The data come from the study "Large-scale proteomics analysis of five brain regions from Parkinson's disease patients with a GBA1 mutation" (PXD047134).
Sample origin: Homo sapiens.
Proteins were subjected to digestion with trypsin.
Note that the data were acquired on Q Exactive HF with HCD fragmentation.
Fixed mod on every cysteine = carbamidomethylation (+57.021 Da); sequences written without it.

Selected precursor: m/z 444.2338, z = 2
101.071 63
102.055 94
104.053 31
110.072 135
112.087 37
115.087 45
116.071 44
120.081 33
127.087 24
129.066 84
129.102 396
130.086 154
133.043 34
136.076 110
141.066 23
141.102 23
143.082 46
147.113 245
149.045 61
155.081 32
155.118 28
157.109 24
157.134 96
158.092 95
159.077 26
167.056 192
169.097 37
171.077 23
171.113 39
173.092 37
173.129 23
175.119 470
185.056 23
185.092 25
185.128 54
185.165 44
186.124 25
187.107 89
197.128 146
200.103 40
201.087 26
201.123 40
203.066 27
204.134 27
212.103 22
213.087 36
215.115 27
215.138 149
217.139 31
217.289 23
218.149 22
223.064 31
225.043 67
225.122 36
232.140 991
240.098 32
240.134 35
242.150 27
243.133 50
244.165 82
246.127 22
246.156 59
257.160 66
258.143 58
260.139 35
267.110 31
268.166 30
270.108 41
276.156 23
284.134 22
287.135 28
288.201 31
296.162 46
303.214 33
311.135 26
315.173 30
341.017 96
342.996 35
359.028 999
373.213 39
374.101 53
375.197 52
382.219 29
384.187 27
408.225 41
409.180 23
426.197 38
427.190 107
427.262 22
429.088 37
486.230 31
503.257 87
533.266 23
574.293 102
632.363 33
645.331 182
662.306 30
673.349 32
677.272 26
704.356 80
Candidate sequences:
* ELAAQEAR - 99%
Molecular formula: C36H62N12O14; Theoretical neutral mass: 886.4508 Da; From protein: Dual specificity calcium/calmodulin-dependent 3',5'-cyclic nucleotide phosphodiesterase 1A (PDE1A, P54750); Residues: 517-524; Protein's organism: Homo sapiens; Neutral mass: 886.453 Da; Order taken from the database: E1-L2
Peak labels: y1 (175.119); y2 (246.156); y3 (375.197); y4 (503.257); y5 (574.293); y6 (645.331); b2 (243.133); y1-H2O (157.109); y1-NH3 (158.092); y4-NH3 (486.230); b2-H2O (225.122); b3-H2O (296.162); a1 (102.055); a2 (215.138); imm(Q) (101.071); imm(R-NH3) (112.087)